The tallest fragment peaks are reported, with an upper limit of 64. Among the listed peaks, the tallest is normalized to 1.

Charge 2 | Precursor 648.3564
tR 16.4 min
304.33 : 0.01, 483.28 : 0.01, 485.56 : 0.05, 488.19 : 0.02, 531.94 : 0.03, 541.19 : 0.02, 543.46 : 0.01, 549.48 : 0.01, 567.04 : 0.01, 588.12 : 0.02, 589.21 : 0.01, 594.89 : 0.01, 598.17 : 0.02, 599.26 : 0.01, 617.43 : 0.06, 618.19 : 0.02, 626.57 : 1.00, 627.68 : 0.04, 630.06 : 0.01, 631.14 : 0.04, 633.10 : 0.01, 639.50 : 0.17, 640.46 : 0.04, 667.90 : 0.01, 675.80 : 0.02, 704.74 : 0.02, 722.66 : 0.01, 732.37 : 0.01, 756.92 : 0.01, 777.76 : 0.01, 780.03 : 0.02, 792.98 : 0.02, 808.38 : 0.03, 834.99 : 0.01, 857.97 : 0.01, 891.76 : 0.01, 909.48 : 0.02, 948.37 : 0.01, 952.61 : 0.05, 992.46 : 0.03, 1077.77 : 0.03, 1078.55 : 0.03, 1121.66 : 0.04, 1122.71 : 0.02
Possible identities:
- TPQPVREAIER: 99%
Monoisotopic mass: 1294.6993 Da
Intensity explained: 16%
Organism: Trichococcus patagoniensis
Assignments:
304.33 : 0.01 ?, 483.28 : 0.01 ?, 485.56 : 0.05 ?, 488.19 : 0.02 ?, 531.94 : 0.03 ?, 541.19 : 0.02 ?, 543.46 : 0.01 ?, 549.48 : 0.01 ?, 567.04 : 0.01 ?, 588.12 : 0.02 ?, 589.21 : 0.01 ?, 594.89 : 0.01 ?, 598.17 : 0.02 ?, 599.26 : 0.01 ?, 617.43 : 0.06 ?, 618.19 : 0.02 ?, 626.57 : 1.00 ?, 627.68 : 0.04 ?, 630.06 : 0.01 ?, 631.14 : 0.04 ?, 633.10 : 0.01 ?, 639.50 : 0.17 precursor-H2O++, 640.46 : 0.04 ?, 667.90 : 0.01 ?, 675.80 : 0.02 ?, 704.74 : 0.02 ?, 722.66 : 0.01 ?, 732.37 : 0.01 ?, 756.92 : 0.01 ?, 777.76 : 0.01 ?, 780.03 : 0.02 ?, 792.98 : 0.02 ?, 808.38 : 0.03 b7, 834.99 : 0.01 ?, 857.97 : 0.01 ?, 891.76 : 0.01 ?, 909.48 : 0.02 ?, 948.37 : 0.01 ?, 952.61 : 0.05 y8-NH3, 992.46 : 0.03 b9, 1077.77 : 0.03 ?, 1078.55 : 0.03 ?, 1121.66 : 0.04 b10, 1122.71 : 0.02 b10 isotope

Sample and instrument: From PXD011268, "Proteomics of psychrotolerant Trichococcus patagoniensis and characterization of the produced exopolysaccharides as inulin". The sample is from Trichococcus patagoniensis. Recorded for this sample: strain: DSM 18806T; material: cells; treatment: growth at 30 °C; extract: French press lysate, in-gel tryptic digest; fraction: gel slice c. The protease here was trypsin. Acquisition details: instrument LTQ Orbitrap, fragmentation CID. Low-resolution MS/MS; allow 0.5 m/z on fragment masses.